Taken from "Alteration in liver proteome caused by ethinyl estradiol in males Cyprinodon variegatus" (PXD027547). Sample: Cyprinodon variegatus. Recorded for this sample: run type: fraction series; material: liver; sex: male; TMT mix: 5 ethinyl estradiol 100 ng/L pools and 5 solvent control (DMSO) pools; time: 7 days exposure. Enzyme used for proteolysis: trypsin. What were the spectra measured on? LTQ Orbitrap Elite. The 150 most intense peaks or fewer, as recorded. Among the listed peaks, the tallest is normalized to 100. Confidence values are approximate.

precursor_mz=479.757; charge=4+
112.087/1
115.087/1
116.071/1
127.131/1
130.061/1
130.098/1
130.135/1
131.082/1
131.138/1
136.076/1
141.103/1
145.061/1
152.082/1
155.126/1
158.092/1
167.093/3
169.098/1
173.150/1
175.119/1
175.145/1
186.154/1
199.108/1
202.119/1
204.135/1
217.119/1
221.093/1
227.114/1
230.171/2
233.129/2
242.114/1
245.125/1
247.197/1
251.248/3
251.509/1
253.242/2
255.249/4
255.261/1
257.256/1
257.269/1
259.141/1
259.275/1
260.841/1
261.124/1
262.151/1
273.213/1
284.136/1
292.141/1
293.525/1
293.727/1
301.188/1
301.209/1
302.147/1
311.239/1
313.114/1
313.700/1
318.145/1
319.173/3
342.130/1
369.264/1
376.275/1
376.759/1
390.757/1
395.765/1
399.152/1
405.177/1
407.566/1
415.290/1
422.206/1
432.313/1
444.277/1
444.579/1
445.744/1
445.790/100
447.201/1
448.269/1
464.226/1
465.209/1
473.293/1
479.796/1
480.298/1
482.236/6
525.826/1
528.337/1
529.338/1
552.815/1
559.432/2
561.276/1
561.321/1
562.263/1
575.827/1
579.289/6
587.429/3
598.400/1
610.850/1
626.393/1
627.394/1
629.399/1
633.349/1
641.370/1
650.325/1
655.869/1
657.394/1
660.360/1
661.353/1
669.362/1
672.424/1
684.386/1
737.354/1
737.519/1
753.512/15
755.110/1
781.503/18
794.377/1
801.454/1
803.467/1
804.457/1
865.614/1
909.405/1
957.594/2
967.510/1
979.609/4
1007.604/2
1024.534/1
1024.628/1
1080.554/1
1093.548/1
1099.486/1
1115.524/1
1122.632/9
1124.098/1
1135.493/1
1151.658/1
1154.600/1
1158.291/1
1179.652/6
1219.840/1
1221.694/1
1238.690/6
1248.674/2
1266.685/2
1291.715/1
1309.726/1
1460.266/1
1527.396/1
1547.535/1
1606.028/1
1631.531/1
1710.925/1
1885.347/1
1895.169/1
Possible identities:
1. [TMT6plex]-K[TMT6plex]H[Carbamidomethyl]PEDGSAPYGSR (90%)
Chemical formula: C77[13C]8H132N22[15N]2O26
Cleavages seen: 12 of 12
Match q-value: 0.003
Observed mass: 1914.999 Da
Order not fixed by the main ion series: none
Ions assigned: 112.087 is imm(R-17), 127.131 is reporter, 130.135 is reporter, 131.138 is reporter, 136.076 is imm(Y), 158.092 is y1-17, 175.119 is y1, 230.171 is cleaved tag, 245.125 is y2-17, 262.151 is y2, 293.525 is b3^3+, 302.147 is y3-17, 318.145 is internal-PYG, 319.173 is y3, 342.130 is internal-PED, 399.152 is internal-PEDG, 405.177 is internal-PYGS, 464.226 is y4-18, 465.209 is y4-17, 482.236 is y4, 552.815 is b5-18^2+, 559.432 is a1, 561.276 is y5-18, 562.263 is y5-17, 579.289 is y5, 587.429 is b1, 650.325 is y6, 660.360 is b8-18^2+, 669.362 is b8^2+, 737.354 is y7, 753.512 is a2, 781.503 is b2, 794.377 is y8, 909.405 is y9, 979.609 is a4, 1007.604 is b4, 1122.632 is b5, 1135.493 is y11, 1151.658 is a6, 1179.652 is b6, 1238.690 is a7, 1248.674 is b7-18, 1266.685 is b7